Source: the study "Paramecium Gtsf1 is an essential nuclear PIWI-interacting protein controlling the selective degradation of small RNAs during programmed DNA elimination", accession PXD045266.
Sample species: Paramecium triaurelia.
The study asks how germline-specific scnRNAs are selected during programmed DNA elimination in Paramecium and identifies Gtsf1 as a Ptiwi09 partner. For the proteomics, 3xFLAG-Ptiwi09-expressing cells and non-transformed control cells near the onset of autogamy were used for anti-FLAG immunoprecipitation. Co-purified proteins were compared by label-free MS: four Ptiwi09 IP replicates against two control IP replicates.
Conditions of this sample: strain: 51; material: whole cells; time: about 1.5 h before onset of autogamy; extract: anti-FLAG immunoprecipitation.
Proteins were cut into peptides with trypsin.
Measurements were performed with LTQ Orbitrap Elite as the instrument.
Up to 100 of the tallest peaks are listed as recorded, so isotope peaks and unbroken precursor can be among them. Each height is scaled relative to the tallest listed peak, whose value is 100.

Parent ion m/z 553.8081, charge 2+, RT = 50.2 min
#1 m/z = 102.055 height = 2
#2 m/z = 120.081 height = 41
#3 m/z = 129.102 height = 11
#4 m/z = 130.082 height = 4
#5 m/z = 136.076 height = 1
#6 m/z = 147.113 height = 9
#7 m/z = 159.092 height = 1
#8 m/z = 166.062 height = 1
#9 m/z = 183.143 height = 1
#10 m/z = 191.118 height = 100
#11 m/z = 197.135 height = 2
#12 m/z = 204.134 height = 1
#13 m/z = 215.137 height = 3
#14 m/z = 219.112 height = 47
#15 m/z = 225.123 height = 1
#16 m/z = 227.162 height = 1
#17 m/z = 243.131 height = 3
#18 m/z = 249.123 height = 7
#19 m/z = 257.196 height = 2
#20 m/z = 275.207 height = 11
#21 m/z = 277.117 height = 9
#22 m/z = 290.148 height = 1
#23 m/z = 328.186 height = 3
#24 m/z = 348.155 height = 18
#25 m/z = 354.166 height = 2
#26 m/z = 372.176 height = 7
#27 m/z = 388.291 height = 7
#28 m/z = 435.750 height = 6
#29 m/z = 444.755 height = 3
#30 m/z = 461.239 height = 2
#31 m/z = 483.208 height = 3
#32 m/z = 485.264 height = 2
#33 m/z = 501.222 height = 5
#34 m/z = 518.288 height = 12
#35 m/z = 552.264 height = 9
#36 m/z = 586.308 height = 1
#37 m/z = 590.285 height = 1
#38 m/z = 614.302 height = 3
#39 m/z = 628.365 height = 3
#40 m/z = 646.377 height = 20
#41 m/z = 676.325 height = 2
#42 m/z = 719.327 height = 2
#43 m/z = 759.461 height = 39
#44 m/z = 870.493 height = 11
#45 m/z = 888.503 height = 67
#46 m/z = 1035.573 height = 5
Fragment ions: [(147.113, "y1 +K"), (275.207, "y2 +K"), (388.291, "y3 +L"), (646.377, "y5 +EE"), (759.461, "y6 +I"), (888.503, "y7 +E"), (444.755, "y7(2+)"), (1035.573, "y8 +F"), (518.288, "y8(2+)"), (219.112, "b2 +AF"), (348.155, "b3 +E"), (461.239, "b4 +I"), (590.285, "b5 +E"), (719.327, "b6 +E"), (129.102, "y1-18"), (257.196, "y2-18"), (628.365, "y5-18"), (870.493, "y7-18"), (435.750, "y7-18(2+)"), (191.118, "a2"), (249.123, "internal-FE-28"), (277.117, "internal-FE"), (354.166, "internal-EIE-18"), (372.176, "internal-EIE"), (485.264, "internal-IEEL"), (501.222, "internal-EIEE"), (102.055, "Imm-E"), (120.081, "Imm-F")]
Putative peptide: AFEIEELKK (possible); AFELEELKK (possible)
Precursor neutral mass: 1105.602 Da